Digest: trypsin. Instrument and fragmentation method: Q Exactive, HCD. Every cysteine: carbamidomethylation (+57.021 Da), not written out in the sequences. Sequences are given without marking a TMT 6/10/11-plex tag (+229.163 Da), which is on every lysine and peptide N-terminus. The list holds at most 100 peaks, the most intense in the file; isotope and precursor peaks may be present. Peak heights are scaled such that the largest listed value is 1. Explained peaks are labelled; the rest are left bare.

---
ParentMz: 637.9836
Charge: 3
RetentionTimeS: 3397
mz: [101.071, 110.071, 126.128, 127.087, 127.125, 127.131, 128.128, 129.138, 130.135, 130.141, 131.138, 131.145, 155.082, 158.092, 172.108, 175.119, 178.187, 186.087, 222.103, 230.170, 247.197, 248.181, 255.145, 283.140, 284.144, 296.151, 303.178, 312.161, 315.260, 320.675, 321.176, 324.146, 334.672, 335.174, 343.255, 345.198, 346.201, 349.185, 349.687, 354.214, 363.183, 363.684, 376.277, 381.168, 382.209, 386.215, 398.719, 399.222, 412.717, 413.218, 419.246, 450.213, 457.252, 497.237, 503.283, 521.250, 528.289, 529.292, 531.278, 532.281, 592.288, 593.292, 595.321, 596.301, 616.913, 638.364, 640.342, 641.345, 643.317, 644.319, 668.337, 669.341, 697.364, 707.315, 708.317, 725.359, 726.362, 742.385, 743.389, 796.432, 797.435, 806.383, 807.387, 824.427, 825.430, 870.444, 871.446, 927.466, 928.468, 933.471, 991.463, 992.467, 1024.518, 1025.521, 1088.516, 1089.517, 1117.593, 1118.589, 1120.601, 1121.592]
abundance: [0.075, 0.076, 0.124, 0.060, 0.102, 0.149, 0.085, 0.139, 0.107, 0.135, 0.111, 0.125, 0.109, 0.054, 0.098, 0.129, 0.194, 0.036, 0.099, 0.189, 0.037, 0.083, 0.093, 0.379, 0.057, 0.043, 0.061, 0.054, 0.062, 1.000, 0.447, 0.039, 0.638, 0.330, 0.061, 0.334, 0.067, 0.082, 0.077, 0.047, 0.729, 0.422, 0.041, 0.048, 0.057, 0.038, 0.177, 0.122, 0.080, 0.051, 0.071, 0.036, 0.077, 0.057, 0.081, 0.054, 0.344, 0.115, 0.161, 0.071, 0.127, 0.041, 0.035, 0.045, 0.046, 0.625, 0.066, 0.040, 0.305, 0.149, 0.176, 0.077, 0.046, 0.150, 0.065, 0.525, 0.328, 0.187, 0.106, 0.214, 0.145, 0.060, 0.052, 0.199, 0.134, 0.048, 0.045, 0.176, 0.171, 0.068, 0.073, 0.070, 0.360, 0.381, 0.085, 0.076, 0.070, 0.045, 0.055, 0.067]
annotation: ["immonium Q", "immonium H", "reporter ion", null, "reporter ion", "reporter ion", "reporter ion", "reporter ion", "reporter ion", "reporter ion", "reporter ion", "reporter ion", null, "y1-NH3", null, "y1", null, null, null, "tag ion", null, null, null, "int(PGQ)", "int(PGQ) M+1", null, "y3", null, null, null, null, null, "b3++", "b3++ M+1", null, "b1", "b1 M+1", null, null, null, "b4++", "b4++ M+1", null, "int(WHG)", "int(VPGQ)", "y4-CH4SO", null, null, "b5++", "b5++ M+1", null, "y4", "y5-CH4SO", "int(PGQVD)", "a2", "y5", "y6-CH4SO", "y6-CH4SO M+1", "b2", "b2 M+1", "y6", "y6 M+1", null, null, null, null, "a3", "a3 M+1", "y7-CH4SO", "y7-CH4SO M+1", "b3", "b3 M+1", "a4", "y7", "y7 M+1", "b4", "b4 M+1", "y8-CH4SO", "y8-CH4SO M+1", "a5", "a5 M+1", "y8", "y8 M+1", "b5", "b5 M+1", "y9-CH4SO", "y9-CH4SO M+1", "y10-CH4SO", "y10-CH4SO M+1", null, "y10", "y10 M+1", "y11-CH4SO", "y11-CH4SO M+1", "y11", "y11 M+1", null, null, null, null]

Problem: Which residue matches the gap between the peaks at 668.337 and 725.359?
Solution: The peaks are 57.022 apart, matching glycine (G) with residue mass 57.021.

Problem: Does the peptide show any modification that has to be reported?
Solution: Yes, the peptide carries oxidation on M13.

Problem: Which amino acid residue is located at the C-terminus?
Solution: R (arginine).

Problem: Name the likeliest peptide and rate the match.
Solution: DWHGVPGQVDAAM[+15.9949]AGR [99%]

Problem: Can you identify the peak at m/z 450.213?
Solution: m/z 450.213 is y4: the last 4 residues (MAGR), charge 1+.